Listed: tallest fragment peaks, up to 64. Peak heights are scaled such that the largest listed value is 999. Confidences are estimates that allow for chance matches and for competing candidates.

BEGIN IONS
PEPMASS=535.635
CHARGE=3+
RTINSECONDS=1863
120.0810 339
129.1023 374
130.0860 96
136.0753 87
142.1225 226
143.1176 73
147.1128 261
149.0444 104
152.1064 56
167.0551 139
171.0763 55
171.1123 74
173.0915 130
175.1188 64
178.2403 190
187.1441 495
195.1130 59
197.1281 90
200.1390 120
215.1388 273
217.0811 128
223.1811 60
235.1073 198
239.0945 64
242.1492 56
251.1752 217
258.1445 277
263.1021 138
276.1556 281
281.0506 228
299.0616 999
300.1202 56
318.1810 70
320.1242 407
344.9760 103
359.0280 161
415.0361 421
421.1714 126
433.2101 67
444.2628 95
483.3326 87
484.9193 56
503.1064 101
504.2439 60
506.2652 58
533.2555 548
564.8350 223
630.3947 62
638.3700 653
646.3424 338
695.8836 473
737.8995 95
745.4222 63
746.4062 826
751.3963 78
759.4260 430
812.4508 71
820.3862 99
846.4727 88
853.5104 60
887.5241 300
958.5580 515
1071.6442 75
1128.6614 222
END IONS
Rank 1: ITDFGLAKLLGAEEK 99%
Mods: none
Elemental formula: C73H121N17O23
Bonds covered: 12 of 14
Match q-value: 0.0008
Neutral mass: 1603.883 Da
Order not shown by the fragments: G11-E13
Interpreted peaks:
746.4062,y14(2+)
638.3700,y12(2+)
533.2555,y5
958.5580,y9
187.1441,a2
695.8836,y13(2+)
759.4260,y7
320.1242,int(DFG)
129.1023,y1-H2O
120.0810,F immonium
646.3424,y6
887.5241,y8
276.1556,y2
258.1445,y2-H2O
215.1388,b2
147.1128,y1
564.8350,y11(2+)
1128.6614,y11
235.1073,int(DF-CO)
263.1021,int(DF)
217.0811,int(TD)
421.1714,int(TDFG)
200.1390,int(AK)
130.0860,y1-NH3
444.2628,y8(2+)
737.8995,y14-NH3(2+)
197.1281,b2-H2O
846.4727,b8
1071.6442,y10
171.1123,int(GL)
143.1176,int(GL-CO)
318.1810,int(FGL)
433.2101,int(DFGL)
242.1492,int(GLA)

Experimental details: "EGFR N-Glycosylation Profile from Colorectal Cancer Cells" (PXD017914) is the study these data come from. Sample origin: Homo sapiens. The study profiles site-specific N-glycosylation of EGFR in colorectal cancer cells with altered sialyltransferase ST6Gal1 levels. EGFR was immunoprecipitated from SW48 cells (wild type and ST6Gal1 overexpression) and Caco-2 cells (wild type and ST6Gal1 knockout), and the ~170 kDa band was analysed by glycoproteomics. Conditions of this sample: material: EGFR immunoprecipitate from colorectal cancer cells (in-gel digest); extract: EGFR immunoprecipitation, ~170 kDa gel band. Peptides were produced with trypsin as the protease. How were the spectra acquired? On Orbitrap Fusion, using HCD.